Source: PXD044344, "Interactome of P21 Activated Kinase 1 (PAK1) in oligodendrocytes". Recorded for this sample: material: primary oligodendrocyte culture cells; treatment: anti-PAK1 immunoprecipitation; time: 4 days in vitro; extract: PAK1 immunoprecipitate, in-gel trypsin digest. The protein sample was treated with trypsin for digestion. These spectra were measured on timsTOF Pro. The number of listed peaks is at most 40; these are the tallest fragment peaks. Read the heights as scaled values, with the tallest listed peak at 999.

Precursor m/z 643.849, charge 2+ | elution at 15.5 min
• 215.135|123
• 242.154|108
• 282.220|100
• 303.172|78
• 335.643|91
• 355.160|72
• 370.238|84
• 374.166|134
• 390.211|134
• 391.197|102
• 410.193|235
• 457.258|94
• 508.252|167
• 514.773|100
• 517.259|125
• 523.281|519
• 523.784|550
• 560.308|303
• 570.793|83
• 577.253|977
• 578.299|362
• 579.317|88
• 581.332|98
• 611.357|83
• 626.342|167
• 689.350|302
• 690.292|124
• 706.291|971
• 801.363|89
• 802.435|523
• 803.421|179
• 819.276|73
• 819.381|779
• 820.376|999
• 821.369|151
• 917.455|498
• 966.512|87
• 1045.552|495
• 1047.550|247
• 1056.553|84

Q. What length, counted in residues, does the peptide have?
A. The peptide has 11 residues.

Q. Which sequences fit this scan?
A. LQKDLEGLSQR (99%)

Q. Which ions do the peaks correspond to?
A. y2 at 303.172, y3 at 390.211, y5 at 560.308, y6 at 689.350, y7 at 802.435, y8 at 917.455, y9 at 1045.552, y9++ at 523.281, b2 at 242.154, b3 at 370.238, y9-NH3++ at 514.773, y10-H2O++ at 578.299, b5-NH3 at 581.332, b9-H2O at 966.512, y9++ iso1 at 523.784

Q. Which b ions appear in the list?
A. b2 and b3.

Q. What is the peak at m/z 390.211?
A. Peak m/z 390.211 -> y3: the last 3 residues (SQR), charge 1+.

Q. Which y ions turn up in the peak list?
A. y2, y3, y5, y6, y7, y8 and y9.